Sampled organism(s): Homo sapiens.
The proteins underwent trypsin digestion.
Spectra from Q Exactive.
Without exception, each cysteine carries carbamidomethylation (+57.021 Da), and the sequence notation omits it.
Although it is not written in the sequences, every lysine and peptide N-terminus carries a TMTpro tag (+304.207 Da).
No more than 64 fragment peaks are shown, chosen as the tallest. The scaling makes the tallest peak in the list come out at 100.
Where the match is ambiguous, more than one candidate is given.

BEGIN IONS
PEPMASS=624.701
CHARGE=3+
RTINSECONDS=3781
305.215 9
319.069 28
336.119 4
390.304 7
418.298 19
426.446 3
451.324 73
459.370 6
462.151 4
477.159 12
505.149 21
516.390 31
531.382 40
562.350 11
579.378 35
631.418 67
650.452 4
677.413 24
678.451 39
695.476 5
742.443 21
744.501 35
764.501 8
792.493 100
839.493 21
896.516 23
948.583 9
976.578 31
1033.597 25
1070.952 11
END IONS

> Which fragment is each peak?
{"305.215": "cleaved tag", "390.304": "a1", "418.298": "b1", "451.324": "y1", "531.382": "b2", "562.350": "y2-NH3", "579.378": "y2", "650.452": "a3", "678.451": "b3", "742.443": "y3", "764.501": "a4", "792.493": "b4", "839.493": "y4", "896.516": "y5", "948.583": "a6", "976.578": "b6", "1033.597": "b7"}

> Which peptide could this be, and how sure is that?
LLFNPSGPYQK [firm, 99%]

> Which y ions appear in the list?
y1, y2, y3, y4 and y5.

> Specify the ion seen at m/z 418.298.
Peak m/z 418.298 -> b1: the first residue (L), charge 1+.